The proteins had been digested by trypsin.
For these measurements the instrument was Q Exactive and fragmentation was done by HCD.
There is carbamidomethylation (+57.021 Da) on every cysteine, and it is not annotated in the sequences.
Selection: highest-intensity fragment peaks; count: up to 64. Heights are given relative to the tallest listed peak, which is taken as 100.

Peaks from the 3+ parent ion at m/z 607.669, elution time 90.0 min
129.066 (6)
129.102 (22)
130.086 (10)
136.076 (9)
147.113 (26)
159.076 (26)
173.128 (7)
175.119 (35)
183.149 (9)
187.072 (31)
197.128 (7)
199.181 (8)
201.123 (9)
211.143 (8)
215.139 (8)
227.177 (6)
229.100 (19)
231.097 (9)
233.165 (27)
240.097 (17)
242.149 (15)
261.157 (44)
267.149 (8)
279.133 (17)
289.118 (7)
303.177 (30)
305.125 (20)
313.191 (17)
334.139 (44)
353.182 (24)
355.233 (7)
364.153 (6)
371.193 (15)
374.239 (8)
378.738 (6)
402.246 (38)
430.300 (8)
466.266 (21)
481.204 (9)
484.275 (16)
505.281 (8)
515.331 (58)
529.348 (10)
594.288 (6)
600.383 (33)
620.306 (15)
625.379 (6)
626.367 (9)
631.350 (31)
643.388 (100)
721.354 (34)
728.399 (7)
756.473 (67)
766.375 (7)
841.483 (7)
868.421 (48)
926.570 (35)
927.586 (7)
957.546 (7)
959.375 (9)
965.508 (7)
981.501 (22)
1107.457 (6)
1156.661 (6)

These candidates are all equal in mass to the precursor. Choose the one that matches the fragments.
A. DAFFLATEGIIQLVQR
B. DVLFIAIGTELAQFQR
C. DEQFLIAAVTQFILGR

Candidate A: DAFFLATEGIIQLVQR. Matched b and y ions by option: 14 for A, 2 for B and 1 for C.

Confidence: firm
Annotated peaks: 175.119 (y1); 303.177 (y2); 402.246 (y3); 515.331 (y4); 643.388 (y5); 756.473 (y6); 378.738 (y6²⁺); 926.570 (y8); 1156.661 (y10); 187.072 (b2); 334.139 (b3); 481.204 (b4); 594.288 (b5); 766.375 (b7); 626.367 (y5-NH3); 159.076 (a2); 199.181 (internal II-CO); 227.177 (internal II); 231.097 (internal TE); 242.149 (internal IQ); 355.233 (internal IIQ)
Further peaks fit a co-eluting peptide: EQLLFPLIFTDMLNK/3 at m/z 608.00, with 147.113 (y1); 261.157 (y2); 371.193 (b3); 374.239 (y3); 484.275 (b4); 505.281 (y4); 620.306 (y5); 721.354 (y6); 728.399 (b6); 841.483 (b7); 868.421 (y7); 981.501 (y8)